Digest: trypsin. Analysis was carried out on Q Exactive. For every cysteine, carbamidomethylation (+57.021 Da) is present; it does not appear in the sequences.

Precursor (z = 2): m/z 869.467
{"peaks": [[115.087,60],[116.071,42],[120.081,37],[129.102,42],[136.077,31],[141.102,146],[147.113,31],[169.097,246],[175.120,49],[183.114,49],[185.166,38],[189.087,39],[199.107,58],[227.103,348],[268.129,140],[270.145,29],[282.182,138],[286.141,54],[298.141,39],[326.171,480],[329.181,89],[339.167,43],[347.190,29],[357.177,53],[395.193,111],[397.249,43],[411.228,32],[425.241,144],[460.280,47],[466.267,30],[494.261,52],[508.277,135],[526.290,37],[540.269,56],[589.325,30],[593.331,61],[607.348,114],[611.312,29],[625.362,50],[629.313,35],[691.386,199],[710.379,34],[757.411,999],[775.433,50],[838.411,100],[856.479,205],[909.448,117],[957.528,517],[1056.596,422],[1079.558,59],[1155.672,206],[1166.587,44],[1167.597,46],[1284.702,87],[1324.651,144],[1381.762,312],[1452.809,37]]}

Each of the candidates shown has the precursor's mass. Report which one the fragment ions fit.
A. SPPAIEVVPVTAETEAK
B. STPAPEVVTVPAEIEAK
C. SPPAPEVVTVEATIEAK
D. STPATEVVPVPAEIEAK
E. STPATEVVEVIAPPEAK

Choice B, STPAPEVVTVPAEIEAK. Matches among the b and y ions: 3 for A, 17 for B, 3 for C, 13 for D and 9 for E.

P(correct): 99%
Interpreted peaks:
y1-18: 129.102
PA-28 internal: 141.102
y1: 147.113
PA internal: 169.097
b2: 189.087
TP internal: 199.107
PE internal: 227.103
b3-18: 268.129
TPA internal: 270.145
b3: 286.141
APE internal: 298.141
PEV internal: 326.171
y3-18: 329.181
b4-18: 339.167
y3: 347.190
b4: 357.177
PAPE internal: 395.193
VTVP internal: 397.249
PAEI internal: 411.228
PEVV internal: 425.241
y4: 460.280
PAPEV internal: 494.261
PEVVT internal: 526.290
PAEIE internal: 540.269
y5: 589.325
PAPEVV internal: 593.331
PEVVTV internal: 625.362
y13^2: 691.386
y7: 757.411
y15^2: 775.433
y8: 856.479
y9: 957.528
y10: 1056.596
y11: 1155.672
y12: 1284.702
y13: 1381.762
y14: 1452.809